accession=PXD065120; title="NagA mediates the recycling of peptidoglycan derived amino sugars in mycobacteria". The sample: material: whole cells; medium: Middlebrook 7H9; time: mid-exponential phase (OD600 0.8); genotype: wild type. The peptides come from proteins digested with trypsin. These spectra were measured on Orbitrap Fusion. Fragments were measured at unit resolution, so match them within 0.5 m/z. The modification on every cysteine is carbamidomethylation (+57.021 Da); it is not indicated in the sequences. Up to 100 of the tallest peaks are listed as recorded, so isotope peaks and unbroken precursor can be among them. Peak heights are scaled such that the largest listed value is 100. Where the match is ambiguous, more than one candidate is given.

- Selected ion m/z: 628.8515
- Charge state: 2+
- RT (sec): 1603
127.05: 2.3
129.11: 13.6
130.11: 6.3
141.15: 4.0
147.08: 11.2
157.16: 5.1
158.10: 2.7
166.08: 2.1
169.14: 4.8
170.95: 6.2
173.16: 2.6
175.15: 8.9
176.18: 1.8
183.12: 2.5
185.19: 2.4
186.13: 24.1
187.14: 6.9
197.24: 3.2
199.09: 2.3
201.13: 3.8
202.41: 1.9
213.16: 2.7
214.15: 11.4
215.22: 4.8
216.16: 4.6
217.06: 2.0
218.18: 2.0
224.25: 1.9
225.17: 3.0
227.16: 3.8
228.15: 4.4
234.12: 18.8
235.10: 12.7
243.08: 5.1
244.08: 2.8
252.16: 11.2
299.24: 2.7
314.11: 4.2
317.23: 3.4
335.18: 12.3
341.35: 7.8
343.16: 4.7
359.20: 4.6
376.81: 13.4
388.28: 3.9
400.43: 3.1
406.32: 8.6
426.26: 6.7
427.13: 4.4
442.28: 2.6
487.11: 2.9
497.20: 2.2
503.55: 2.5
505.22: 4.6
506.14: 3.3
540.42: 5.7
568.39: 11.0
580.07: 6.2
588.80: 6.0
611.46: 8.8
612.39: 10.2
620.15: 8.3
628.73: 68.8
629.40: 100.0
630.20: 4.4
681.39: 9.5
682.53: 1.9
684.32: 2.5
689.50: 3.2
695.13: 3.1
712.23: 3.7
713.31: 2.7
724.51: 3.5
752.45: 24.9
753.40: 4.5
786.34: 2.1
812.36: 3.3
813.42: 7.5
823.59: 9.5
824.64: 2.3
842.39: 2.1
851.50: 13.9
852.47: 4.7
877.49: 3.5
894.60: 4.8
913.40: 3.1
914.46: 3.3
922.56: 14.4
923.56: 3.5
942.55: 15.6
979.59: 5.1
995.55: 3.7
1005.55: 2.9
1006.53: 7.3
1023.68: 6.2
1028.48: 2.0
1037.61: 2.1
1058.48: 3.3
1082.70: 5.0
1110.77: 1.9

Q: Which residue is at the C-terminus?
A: The residue is lysine (K).

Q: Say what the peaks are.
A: 129.11 (a1), 147.08 (y1), 228.15 (b2), 234.12 (y2), 317.23 (y3-H2O), 335.18 (y3), 341.35 (b7^2), 376.81 (b8^2), 388.28 (y4-H2O), 406.32 (y4), 505.22 (y5), 568.39 (b6), 620.15 (precursor-H2O^2), 681.39 (b7), 682.53 (b7+i), 689.50 (y7), 752.45 (b8), 753.40 (b8+i), 851.50 (b9), 852.47 (b9+i), 922.56 (b10), 923.56 (b10+i), 1005.55 (b11-H2O), 1006.53 (b11-NH3), 1023.68 (b11), 1110.77 (b12)

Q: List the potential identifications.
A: RAGAPDLAVATSK, very strong

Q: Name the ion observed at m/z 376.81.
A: The identity of the m/z 376.81 peak is b8^2: the first 8 residues (RAGAPDLA), charge 2+.